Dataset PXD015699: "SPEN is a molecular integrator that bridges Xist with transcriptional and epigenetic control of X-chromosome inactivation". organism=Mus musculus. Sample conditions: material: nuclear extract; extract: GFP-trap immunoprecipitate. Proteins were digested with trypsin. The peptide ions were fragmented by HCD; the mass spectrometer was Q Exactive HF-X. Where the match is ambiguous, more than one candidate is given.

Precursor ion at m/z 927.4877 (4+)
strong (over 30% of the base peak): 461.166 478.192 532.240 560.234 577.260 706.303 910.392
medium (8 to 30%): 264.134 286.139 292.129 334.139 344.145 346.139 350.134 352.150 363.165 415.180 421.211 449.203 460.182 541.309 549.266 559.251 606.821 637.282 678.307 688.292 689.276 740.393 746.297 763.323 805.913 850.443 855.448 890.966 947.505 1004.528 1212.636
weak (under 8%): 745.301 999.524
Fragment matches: y5 541.309 | y11 1212.636 | y11++ 606.821 | y15++ 850.443 | y18++ 999.524 | b12++ 740.393 | b13++ 805.913 | b14++ 855.448 | b15++ 890.966 | b17++ 1004.528
Leading candidate: KLEEERHTLITEMVALNPDFKPPADYKPPATR
Probability correct: 90%
Mods: none
Chemical formula: C166H264N44O50S
Precursor mass error: +0.8 ppm
Share of listed intensity explained: 13%
Protein match: Splicing factor 1 (Sf1, Q64213)
Protein positions: 104-135
Taxon: Mus musculus
Stretches of unproven order: K1-E12, L16-N17, P18-K21, P22-K27, P28-R32